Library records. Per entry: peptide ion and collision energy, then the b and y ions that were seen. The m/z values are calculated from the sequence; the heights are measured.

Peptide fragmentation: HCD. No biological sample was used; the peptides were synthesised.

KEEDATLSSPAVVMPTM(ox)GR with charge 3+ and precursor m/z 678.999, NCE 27
175.12 220 y1+
289.14 176 y5++
354.66 125 y6++
529.75 40 b10++
537.78 78 y10++
565.27 204 b11++
577.28 999 y5+
614.81 200 b12++
664.34 175 b13++
674.30 46 b6+
708.32 540 y6+
787.38 130 b7+
807.39 413 y7+
874.42 87 b8+
906.45 88 y8+
961.45 176 b9+
977.49 46 y9+
1074.54 70 y10+
1129.54 238 b11+
1228.61 119 b12+
1327.67 50 b13+

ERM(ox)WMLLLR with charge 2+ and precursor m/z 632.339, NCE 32
175.12 999 y1+
286.15 194 b2+
288.20 121 y2+
375.66 59 b5++
401.29 144 y3+
488.74 50 b7++
514.37 119 y4+
567.82 575 y8++
645.41 181 y5+
750.31 45 b5+
831.49 83 y6+
863.39 88 b6+
976.47 166 b7+
978.53 172 y7+
1089.56 119 b8+

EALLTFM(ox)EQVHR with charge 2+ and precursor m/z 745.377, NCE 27
175.12 212 y1+
201.09 428 b2+
312.18 301 y2+
314.17 730 b3+
408.20 28 y6++
411.25 147 y3+
427.26 116 b4+
481.73 97 y7++
528.30 87 b5+
532.25 280 y8++
539.30 117 y4+
588.80 467 y9++
645.34 430 y10++
668.35 177 y5+
675.37 31 b6+
680.86 89 y11++
815.38 306 y6+
822.41 15 b7+
951.45 21 b8+
962.45 560 y7+
1063.50 999 y8+
1079.51 32 b9+
1176.58 328 y9+
1178.58 25 b10+
1289.67 43 y10+
1315.64 60 b11+

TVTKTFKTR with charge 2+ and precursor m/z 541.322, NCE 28
175.12 999 y1+
201.12 307 b2+
441.26 763 y7++
652.38 304 y5+
780.47 137 y6+
881.52 463 y7+

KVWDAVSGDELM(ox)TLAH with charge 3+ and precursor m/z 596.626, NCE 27
156.08 310 y1+
227.11 268 y2+
228.17 42 b2+
265.14 8 b4++
294.64 94 y5++
300.66 19 b5++
340.20 152 y3+
350.19 28 b6++
351.19 259 y6++
393.71 75 b7++
414.25 84 b3+
415.71 19 y7++
441.25 533 y4+
473.22 83 y8++
479.74 39 b9++
501.73 46 y9++
529.28 159 b4+
544.26 72 b10++
545.25 181 y10++
588.28 999 y5+
594.78 30 y11++
600.31 657 b5+
600.80 31 b11++
699.38 709 b6+
701.37 471 y6+
724.84 12 b13++
786.41 160 b7+
830.41 146 y7+
843.44 76 b8+
945.43 96 y8+
958.46 211 b9+
1002.46 118 y9+
1087.51 437 b10+
1089.49 227 y10+
1200.59 65 b11+

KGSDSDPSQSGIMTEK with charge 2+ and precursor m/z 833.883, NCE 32
147.11 220 y1+
186.12 45 b2+
273.16 22 b3+
276.16 130 y2+
377.20 269 y3+
388.18 205 b4+
475.21 53 b5+
508.24 330 y4+
523.72 40 b11++
539.27 40 y10++
580.26 59 b12++
590.24 999 b6+
621.33 40 y5+
678.35 110 y6+
687.29 35 b7+
696.31 48 b14++
765.38 204 y7+
774.33 61 b8+
893.44 38 y8+
902.39 86 b9+
980.47 52 y9+
989.42 51 b10+
1046.44 200 b11+
1077.52 893 y10+
1159.52 261 b12+
1192.55 81 y11+
1279.58 124 y12+
1290.56 125 b13+
1391.61 41 b14+
1481.64 32 y14+
1520.65 77 b15+
1538.66 131 y15+

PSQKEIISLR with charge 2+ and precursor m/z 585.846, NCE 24
175.12 155 y1+
185.09 129 b2+
313.15 310 b3+
375.24 279 y3+
429.77 62 y7++
441.25 352 b4+
488.32 286 y4+
493.80 518 y8++
537.32 999 y9++
570.29 217 b5+
601.40 455 y5+
683.37 179 b6+
730.45 904 y6+
796.46 221 b7+
858.54 661 y7+
986.60 244 y8+
1073.63 189 y9+

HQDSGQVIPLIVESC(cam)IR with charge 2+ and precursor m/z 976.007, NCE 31
175.12 67 y1+
266.12 288 b2+
381.15 109 b3+
468.18 58 b4+
525.21 51 b5+
535.27 109 y4+
653.26 160 b6+
664.31 75 y5+
752.33 296 b7+
763.38 123 y6+
865.42 396 b8+
876.46 70 y7+
989.54 12 y8+
1075.55 46 b10+
1086.60 999 y9+
1188.64 45 b11+
1199.68 265 y10+
1287.71 15 b12+
1298.75 142 y11+
1426.81 19 y12+
1483.83 50 y13+
1570.86 74 y14+
1685.89 127 y15+

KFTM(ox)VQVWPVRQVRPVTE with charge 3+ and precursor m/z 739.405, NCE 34
148.06 799 y1+
249.11 999 y2+
276.17 257 b2+
377.22 49 b3+
445.23 69 y4+
524.25 36 b4+
590.84 184 y10++
601.33 27 y5+
623.32 28 b5+
683.88 208 y11++
733.42 274 y12++
751.38 36 b6+
797.45 498 y13++
828.46 67 y7+
846.98 389 y14++
850.45 155 b7+
920.50 201 y15++
971.02 348 y16++
1036.53 88 b8+
1044.56 206 y17++

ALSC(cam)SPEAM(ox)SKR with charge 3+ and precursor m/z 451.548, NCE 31
175.12 246 y1+
185.13 558 b2+
269.14 19 y4++
272.16 67 b3+
303.21 27 y2+
304.66 73 y5++
369.18 35 y6++
390.25 127 y3+
417.71 999 y7++
461.23 823 y8++
537.28 86 y4+
541.24 257 y9++
584.76 825 y10++
608.32 309 y5+
641.30 62 y11++
737.36 182 y6+
834.41 927 y7+
921.45 504 y8+

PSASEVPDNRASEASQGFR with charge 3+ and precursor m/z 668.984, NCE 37
175.12 162 y1+
185.09 256 b2+
256.13 101 b3+
322.19 10 y2+
343.16 55 b4+
379.21 34 y3+
441.21 12 y8++
472.20 93 b5+
507.27 23 y4+
554.78 38 y10++
571.27 29 b6+
594.30 41 y5+
611.80 999 y11++
665.34 133 y6+
717.84 550 y13++
767.37 317 y14++
794.38 45 y7+
831.90 107 y15++
875.41 286 y16++
881.41 69 y8+
910.93 362 y17++
952.45 99 y9+
954.45 648 y18++
1434.67 9 y13+

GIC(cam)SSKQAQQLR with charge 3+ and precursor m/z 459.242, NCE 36
171.11 168 b2+
175.12 481 y1+
288.20 150 y2+
331.14 17 b3+
416.26 247 y3+
436.26 107 y7++
479.78 122 y8++
523.29 102 y9++
544.32 305 y4+
603.31 222 y10++
615.36 899 y5+
743.42 999 y6+
871.51 224 y7+
958.54 245 y8+
1045.57 48 y9+

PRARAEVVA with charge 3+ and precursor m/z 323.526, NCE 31
189.12 7 y2+
241.15 58 b4++
254.16 22 b2+
276.67 58 b5++
325.20 3 b3+
341.19 999 b6++
390.73 76 b7++
440.26 6 b8++
481.30 3 b4+
552.34 6 b5+
681.38 27 b6+
780.45 17 b7+